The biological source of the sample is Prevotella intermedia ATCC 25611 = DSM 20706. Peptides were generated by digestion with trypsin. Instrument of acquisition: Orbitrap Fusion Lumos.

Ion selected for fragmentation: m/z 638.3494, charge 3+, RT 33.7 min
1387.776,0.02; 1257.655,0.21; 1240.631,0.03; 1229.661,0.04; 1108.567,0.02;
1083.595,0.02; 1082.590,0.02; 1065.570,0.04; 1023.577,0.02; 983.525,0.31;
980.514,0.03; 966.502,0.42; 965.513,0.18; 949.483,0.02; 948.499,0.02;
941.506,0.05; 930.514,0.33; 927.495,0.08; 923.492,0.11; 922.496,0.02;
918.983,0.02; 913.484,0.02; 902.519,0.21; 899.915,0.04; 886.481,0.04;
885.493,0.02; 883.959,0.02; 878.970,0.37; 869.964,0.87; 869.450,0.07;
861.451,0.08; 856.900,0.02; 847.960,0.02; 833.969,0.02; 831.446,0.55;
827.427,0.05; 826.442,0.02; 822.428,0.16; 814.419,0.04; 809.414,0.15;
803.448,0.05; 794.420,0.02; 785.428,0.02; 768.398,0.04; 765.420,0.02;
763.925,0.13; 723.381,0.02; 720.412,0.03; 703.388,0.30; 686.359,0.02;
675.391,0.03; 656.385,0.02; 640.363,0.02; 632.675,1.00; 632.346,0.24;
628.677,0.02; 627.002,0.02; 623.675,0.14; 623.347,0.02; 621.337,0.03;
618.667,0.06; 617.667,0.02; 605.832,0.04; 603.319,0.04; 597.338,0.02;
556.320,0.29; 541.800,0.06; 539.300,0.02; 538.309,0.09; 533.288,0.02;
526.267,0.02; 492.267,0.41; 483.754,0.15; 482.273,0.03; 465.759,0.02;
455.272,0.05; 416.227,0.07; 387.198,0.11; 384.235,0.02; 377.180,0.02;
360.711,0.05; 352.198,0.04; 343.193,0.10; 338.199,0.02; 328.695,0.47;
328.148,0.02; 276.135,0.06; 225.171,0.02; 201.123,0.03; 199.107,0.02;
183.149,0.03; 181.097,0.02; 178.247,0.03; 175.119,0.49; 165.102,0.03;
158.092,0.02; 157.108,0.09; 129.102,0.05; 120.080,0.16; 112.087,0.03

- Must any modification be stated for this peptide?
  No reportable modification.

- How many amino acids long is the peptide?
  Peptide length = 17 residues.

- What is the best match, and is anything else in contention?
  RIGGATFQVPTEIRPDR [near certain]

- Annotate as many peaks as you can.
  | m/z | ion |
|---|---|
| 175.12 | y1 |
| 387.20 | y3 |
| 656.39 | y5 |
| 328.70 | y5++ |
| 785.43 | y6 |
| 886.48 | y7 |
| 983.53 | y8 |
| 492.27 | y8++ |
| 1082.59 | y9 |
| 541.80 | y9++ |
| 605.83 | y10++ |
| 822.43 | y15++ |
| 878.97 | y16++ |
| 384.24 | b4 |
| 455.27 | b5 |
| 556.32 | b6 |
| 703.39 | b7 |
| 352.20 | b7++ |
| 831.45 | b8 |
| 416.23 | b8++ |
| 930.51 | b9 |
| 465.76 | b9++ |
| 1257.66 | b12 |
| 763.93 | b14++ |
| 869.96 | b16++ |
| 157.11 | y1-H2O |
| 158.09 | y1-NH3 |
| 526.27 | y4-NH3 |
| 768.40 | y6-NH3 |
| 869.45 | y7-NH3 |
| 965.51 | y8-H2O |
| 966.50 | y8-NH3 |
| 483.75 | y8-NH3++ |
| 1065.57 | y9-NH3 |
| 533.29 | y9-NH3++ |
| 538.31 | b6-H2O |
| 686.36 | b7-NH3 |
| 343.19 | b7-H2O++ |
| 814.42 | b8-NH3 |
| 913.48 | b9-NH3 |
| 1240.63 | b12-NH3 |
| 803.45 | b15-H2O++ |
| 861.45 | b16-NH3++ |
| 675.39 | a7 |
| 902.52 | a9 |
| 1229.66 | a12 |
| 632.35 | precursor-H2O+++ |
| 632.68 | precursor-NH3+++ |
| 181.10 | internal PT-H2O |
| 199.11 | internal PT |
| 276.14 | internal FQ |
| 328.15 | internal PTE |
| 377.18 | internal TFQ |
| 482.27 | internal IRPD |
| 597.34 | internal PTEIR |
| 112.09 | immonium R-NH3 |
| 120.08 | immonium F |
| 1083.60 | y9 isotope |
Likely also present: APQGSLTGVSGFR (2+), giving y7 723.38, y9 923.49, y10 980.51, y11 1108.57